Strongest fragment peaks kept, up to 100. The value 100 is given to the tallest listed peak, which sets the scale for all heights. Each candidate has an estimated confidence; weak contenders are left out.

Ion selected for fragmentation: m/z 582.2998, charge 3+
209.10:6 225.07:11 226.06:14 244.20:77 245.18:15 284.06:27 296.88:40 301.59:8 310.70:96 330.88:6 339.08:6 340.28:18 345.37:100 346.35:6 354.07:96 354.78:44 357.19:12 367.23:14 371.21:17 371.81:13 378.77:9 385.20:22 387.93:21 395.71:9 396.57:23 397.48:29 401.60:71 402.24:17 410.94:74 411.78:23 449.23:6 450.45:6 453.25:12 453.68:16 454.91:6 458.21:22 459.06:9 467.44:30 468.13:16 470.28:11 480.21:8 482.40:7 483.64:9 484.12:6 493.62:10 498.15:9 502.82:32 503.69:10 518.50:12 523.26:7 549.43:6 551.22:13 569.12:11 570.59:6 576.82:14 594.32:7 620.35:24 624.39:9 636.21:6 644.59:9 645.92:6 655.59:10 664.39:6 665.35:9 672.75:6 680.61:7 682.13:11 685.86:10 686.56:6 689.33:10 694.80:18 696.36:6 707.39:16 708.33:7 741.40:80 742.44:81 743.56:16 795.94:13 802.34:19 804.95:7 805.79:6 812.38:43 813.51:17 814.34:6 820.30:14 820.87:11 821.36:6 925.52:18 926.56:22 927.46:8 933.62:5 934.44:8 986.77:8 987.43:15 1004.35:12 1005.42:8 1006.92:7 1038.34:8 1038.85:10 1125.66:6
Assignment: HSEEHSLIAPADTLPK
ID confidence: almost certain
Next best: none
Modifications: none
Backbone bonds with an ion: 11 of 15
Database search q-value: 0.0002
Neutral mass: 1743.878 Da
Residues whose order the peaks leave open: H1-S2, E4-H5, A11-D12, P15-K16
Labelled peaks: 244.20: y2 | 357.19: y3 | 458.21: y4 | 741.40: y7 | 371.21: y7²⁺ | 812.38: y8 | 925.52: y9 | 1125.66: y11 | 696.36: y13²⁺ | 225.07: b2 | 354.07: b3 | 620.35: b5 | 310.70: b5²⁺ | 707.39: b6 | 820.30: b7 | 410.94: b7²⁺ | 933.62: b8 | 467.44: b8²⁺ | 1004.35: b9 | 502.82: b9²⁺ | 551.22: b10²⁺ | 694.80: b13²⁺ | 226.06: y2-H2O | 689.33: b6-H2O | 802.34: b7-H2O | 742.44: b14-H2O²⁺ | 644.59: b12²⁺ or y6 | 459.06: y4 iso1 | 708.33: b6 iso1 | 813.51: y8 iso1 | 1005.42: b9 iso1

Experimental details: The specimen is from Arabidopsis thaliana. Proteins were cut into peptides with trypsin. Note that the data were acquired on Orbitrap Fusion with HCD fragmentation. Fragment masses are of low resolution, good to about 0.5 m/z.